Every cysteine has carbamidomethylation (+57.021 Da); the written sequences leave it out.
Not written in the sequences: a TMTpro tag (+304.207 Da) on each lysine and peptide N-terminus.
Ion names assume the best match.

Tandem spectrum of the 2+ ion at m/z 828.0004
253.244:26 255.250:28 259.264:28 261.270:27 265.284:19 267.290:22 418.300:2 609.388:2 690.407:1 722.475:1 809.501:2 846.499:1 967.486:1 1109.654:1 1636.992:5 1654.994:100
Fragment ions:
b1 418.300
y3 609.388
b4 690.407
y4 722.475
y5 809.501
b6 846.499
y9 1109.654
p 1654.994
Potential peptides:
- LQGSGVSLASK, probability 0.90
Modifications: only the fixed ones
Monoisotopic mass: 1653.9911 Da
Precursor mass error: -2.9 ppm
Bond coverage: 6 of 10
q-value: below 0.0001
Neutral mass: 1653.986 Da

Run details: Organism: Cricetulus griseus. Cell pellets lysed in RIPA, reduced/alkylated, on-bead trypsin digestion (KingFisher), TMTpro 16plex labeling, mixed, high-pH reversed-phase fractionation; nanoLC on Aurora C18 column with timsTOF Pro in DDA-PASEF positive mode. Conditions of this sample: run type: fraction series; strain: CHO-K1 GS; material: cells; extract: tryptic peptides, high pH reversed-phase fraction; fraction: fraction 4. Enzyme used for proteolysis: trypsin. Instrument of acquisition: timsTOF Pro.